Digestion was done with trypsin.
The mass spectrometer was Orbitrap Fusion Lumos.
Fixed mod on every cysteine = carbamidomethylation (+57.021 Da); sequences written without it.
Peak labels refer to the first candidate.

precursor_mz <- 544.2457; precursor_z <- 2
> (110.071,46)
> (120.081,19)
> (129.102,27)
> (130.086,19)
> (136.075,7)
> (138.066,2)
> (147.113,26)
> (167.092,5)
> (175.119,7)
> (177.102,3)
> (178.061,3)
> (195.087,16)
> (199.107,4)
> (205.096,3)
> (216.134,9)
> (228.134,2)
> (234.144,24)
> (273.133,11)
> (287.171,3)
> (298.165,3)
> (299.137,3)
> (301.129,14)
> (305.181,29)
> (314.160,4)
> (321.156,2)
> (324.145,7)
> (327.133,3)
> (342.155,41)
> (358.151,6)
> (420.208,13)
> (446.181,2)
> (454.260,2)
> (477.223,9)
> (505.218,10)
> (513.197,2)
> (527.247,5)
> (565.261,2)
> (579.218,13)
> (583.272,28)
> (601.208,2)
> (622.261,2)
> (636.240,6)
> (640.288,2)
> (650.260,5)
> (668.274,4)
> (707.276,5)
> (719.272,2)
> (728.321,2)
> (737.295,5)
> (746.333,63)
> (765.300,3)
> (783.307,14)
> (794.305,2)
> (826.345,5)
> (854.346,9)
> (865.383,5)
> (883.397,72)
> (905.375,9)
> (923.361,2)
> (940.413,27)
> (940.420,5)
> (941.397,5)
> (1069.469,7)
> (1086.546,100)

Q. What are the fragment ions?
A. 147.113: y(1) +K, 234.144: y(2) +S, 305.181: y(3) +A, 420.208: y(4) +D, 583.272: y(5) +Y, 746.333: y(6) +Y, 883.397: y(7) +H, 940.413: y(8) +G, 205.096: b(2) +FG, 342.155: b(3) +H, 505.218: b(4) +Y, 668.274: b(5) +Y, 783.307: b(6) +D, 854.346: b(7) +A, 129.102: y(1)-H2O, 130.086: y(1)-NH3, 216.134: y(2)-H2O, 287.171: y(3)-H2O, 565.261: y(5)-H2O, 728.321: y(6)-H2O, 865.383: y(7)-H2O, 324.145: b(3)-H2O, 765.300: b(6)-H2O, 923.361: b(8)-H2O, 177.102: a(2), 314.160: a(3), 477.223: a(4), 640.288: a(5), 826.345: a(7), 167.092: int. GH-CO, 195.087: int. GH, 273.133: int. HY-CO, 299.137: int. YY-CO, 301.129: int. HY, 327.133: int. YY, 358.151: int. GHY, 513.197: int. YYDA, 579.218: int. HYYD, 110.071: immonium H, 120.081: immonium F, 136.075: immonium Y

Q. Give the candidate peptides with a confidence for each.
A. FGHYYDASK (99%)

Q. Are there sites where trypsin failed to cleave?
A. No, none.

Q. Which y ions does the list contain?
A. y1, y2, y3, y4, y5, y6, y7 and y8.

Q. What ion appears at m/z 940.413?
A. The peak at m/z 940.413 is assigned to y(8), which represents the last 8 residues (GHYYDASK), charge 1+.